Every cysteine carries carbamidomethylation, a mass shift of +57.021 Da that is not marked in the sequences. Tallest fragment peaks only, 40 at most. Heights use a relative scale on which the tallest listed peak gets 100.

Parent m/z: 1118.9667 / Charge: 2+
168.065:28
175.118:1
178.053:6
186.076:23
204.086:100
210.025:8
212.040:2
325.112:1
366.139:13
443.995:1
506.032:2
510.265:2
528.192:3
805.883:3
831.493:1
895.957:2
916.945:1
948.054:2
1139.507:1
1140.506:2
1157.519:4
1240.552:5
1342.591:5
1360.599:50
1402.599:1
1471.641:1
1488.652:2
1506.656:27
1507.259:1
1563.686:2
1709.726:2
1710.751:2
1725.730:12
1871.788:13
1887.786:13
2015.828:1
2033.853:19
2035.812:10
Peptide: not identified
Neutral mass: 2235.919 Da

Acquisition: Organisms in this study: Homo sapiens and Mus musculus. The digest was prepared with trypsin. Instrument = Q Exactive.